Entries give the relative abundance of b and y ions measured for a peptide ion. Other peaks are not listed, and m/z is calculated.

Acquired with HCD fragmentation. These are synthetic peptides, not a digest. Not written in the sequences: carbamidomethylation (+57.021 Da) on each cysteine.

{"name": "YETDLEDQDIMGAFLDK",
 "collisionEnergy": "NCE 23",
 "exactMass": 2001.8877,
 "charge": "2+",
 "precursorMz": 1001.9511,
 "Mz": [147.113,262.140,293.113,375.224,394.161,509.188,522.292,593.329,622.272,650.351,747.861,751.314,781.391,805.374,855.898,866.341,894.475,920.419,994.400,1009.502,1109.427,1137.561,1222.511,1252.588,1353.552,1381.630,1481.610,1494.714,1609.741,1628.678,1710.789,1741.763,1856.789],
 "I": [185,444,592,617,271,407,913,185,567,987,86,567,962,12,913,296,333,99,185,518,247,345,321,999,222,801,173,210,136,86,123,37,12],
 "ann": ["y1","y2","b2","y3","b3","b4","y4","y5","b5","y6","y13 2+","b6","y7","y14 2+","y15 2+","b7","y8","y16 2+","b8","y9","b9","y10","b10","y11","b11","y12","b13","y13","y14","b14","y15","b15","b16"]}

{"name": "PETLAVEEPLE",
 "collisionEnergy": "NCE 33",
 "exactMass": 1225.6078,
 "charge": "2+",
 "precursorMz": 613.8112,
 "Mz": [148.060,227.103,261.145,328.150,358.197,441.234,487.240,512.271,611.340,740.383,869.425],
 "I": [869,190,300,270,999,120,50,420,300,170,280],
 "ann": ["y1","b2","y2","b3","y3","b4","y4","b5","b6","b7","b8"]}

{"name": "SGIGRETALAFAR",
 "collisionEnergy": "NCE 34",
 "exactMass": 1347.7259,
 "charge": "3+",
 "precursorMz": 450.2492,
 "Mz": [145.061,175.119,232.634,246.156,258.145,351.182,386.701,393.224,443.243,464.262,471.267,517.791,546.301,577.346,600.310,602.844,631.354,648.383,701.358,749.430,772.395,878.473,885.479,956.516],
 "I": [100,270,20,150,20,10,10,519,10,999,20,20,919,380,40,440,440,110,90,40,370,50,70,20],
 "ann": ["b2","y1","y4 2+","y2","b3","b7 2+","b8 2+","y3","b9 2+","y4","b5","y9 2+","y10 2+","y5","b6","y11 2+","y12 2+","y6","b7","y7","b8","y8","b9","b10"]}

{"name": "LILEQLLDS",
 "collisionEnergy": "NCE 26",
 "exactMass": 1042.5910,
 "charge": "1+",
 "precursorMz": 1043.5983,
 "Mz": [227.175,334.161,340.259,469.302,575.304,597.361,704.346,710.445,817.430,823.529,938.556],
 "I": [130,30,150,160,130,709,50,999,60,290,270],
 "ann": ["b2","y3","b3","b4","y5","b5","y6","b6","y7","b7","b8"]}

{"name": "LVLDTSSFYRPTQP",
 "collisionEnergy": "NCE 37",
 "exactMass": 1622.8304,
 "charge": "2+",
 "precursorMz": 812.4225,
 "Mz": [116.071,213.160,244.129,326.244,345.177,441.271,442.230,542.318,598.331,761.394,908.462,995.495,1082.526,1182.615,1183.574,1298.601,1411.685],
 "I": [230,999,40,40,30,50,170,20,220,280,250,420,440,60,589,470,370],
 "ann": ["y1","b2","y2","b3","y3","b4","y4","b5","y5","y6","y7","y8","y9","b10","y10","y11","y12"]}